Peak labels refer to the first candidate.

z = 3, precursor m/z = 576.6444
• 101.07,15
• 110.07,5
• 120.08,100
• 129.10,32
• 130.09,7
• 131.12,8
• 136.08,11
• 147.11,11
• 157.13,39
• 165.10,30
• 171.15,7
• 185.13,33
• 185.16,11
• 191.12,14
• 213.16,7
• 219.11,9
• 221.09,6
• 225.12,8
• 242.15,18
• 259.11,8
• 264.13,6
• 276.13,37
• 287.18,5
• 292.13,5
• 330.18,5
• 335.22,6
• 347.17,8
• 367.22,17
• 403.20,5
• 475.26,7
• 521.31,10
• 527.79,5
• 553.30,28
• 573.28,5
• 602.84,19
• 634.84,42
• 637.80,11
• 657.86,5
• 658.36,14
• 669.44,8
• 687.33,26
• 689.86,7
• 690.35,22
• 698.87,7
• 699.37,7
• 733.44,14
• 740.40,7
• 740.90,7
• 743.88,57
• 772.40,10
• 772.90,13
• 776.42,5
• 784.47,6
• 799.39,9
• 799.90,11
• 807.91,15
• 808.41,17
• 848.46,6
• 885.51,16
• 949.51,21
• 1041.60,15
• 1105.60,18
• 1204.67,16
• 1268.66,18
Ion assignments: [(101.07, "imm. Q"), (120.08, "imm. F"), (129.10, "y1-H2O"), (130.09, "y1-NH3"), (136.08, "imm. Y"), (147.11, "y1"), (157.13, "a2"), (185.13, "b2"), (191.12, "int AF-CO"), (219.11, "int AF"), (221.09, "int YG"), (264.13, "int QY-CO"), (276.13, "int FQ"), (292.13, "int QY"), (335.22, "y6-CH4SO²⁺"), (347.17, "int AFQ"), (367.22, "y6²⁺"), (475.26, "y8²⁺"), (521.31, "y10-CH4SO²⁺"), (553.30, "y10²⁺"), (602.84, "y11-CH4SO²⁺"), (634.84, "y11²⁺"), (669.44, "y6-CH4SO"), (689.86, "y12-H2O²⁺"), (690.35, "y12-NH3²⁺"), (698.87, "y12²⁺"), (699.37, "y12²⁺ iso1"), (733.44, "y6"), (740.40, "y13-CH4SO²⁺"), (740.90, "y13-CH4SO²⁺ iso1"), (772.40, "y13²⁺"), (772.90, "y13²⁺ iso1"), (784.47, "y7-CH4SO"), (807.91, "y14²⁺"), (808.41, "y14²⁺ iso1"), (848.46, "y7"), (885.51, "y8-CH4SO"), (949.51, "y8"), (1041.60, "y10-CH4SO"), (1105.60, "y10"), (1204.67, "y11-CH4SO"), (1268.66, "y11")]
First choice: IAFQYGVTDLRGM(ox)LK
ID confidence: 99%
Also possible: -
PTMs: oxidation on M13
Molecular formula: C78H126N20O22S
Monoisotopic mass: 1726.9076 Da
Error: +2.2 ppm
Intensity explained: 73%
Organism: Homo sapiens
Precursor neutral mass: 1726.911 Da
Order not shown by the fragments: G6-V7, L10-L14

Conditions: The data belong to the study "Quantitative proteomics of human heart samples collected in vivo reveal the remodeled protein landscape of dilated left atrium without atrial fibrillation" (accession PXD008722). Species sampled: Homo sapiens. The sample: material: right atrium biopsy; clinical group: mitral valve regurgitation; fraction: 6. Enzymatic digestion was performed using trypsin. Run on Q Exactive, fragmented with HCD.